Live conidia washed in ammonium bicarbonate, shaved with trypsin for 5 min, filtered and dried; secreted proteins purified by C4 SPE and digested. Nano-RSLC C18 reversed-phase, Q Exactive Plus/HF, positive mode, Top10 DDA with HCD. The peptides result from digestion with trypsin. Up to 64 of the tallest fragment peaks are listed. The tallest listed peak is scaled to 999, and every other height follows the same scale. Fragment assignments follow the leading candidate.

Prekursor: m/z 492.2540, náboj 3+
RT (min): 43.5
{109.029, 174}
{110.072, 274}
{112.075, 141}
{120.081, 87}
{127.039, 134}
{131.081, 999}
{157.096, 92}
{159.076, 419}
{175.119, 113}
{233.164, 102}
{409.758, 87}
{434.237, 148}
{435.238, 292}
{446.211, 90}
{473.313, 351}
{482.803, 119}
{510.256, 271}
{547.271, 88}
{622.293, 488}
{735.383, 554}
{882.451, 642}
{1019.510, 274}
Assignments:
110.07	imm. H
120.08	imm. F
131.08	a2+
159.08	b2+
175.12	y1+
434.24	y4+
435.24	internal SPIH
510.26	y9++
547.27	y5-H2O+
622.29	y6+
735.38	y7+
882.45	y8+
1019.51	y9+
Match: SASPIHFLGMTASR
Estimated probability: 99%
Competing matches: -
Molecular formula: C64H103N19O19S | Theoretical neutral mass: 1473.7398 Da | Backbone bonds with an ion: 7 of 13 | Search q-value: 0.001 | Protein match: IgE-binding protein (AFUA_6G00430, Q4W8Z7) | Observed mass: 1473.740 Da | Order taken from the database: S1-A2, S3-I5, G9-M10, T11-S13